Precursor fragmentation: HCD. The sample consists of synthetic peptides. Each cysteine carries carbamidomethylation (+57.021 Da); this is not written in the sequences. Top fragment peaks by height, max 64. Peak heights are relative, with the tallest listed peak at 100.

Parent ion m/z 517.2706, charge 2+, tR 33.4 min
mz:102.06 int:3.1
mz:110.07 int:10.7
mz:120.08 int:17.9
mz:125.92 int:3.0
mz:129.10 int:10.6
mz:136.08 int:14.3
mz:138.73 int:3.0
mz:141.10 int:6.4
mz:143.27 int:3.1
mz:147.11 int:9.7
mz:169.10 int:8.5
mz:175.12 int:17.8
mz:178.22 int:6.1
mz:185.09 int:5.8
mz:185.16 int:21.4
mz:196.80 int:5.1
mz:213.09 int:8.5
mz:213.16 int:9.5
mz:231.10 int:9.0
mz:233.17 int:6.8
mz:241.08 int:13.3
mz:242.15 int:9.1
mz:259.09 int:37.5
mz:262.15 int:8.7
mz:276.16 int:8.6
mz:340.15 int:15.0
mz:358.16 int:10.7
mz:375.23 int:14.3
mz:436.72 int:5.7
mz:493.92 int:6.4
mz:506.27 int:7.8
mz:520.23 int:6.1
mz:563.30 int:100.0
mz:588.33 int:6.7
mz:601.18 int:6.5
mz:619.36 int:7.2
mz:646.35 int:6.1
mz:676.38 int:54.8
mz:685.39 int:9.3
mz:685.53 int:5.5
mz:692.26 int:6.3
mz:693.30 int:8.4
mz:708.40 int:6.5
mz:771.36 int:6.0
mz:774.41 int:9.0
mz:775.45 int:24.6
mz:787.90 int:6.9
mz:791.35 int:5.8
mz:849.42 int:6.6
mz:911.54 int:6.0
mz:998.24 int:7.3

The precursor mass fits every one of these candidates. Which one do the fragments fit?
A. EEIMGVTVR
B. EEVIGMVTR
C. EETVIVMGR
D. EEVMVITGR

Option: B; peptide: EEVIGMVTR. Tally of matched b and y ions: 4 for A, 9 for B, 3 for C and 5 for D.

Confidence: very strong
Fragment ions:
| m/z | ion |
|---|---|
| 102.06 | a1 |
| 175.12 | y1 |
| 185.16 | internal VI-CO |
| 213.16 | internal VI |
| 231.10 | a2 |
| 241.08 | b2-H2O |
| 259.09 | b2 |
| 276.16 | y2 |
| 340.15 | b3-H2O |
| 358.16 | b3 |
| 375.23 | y3 |
| 506.27 | y4 |
| 563.30 | y5 |
| 676.38 | y6 |
| 775.45 | y7 |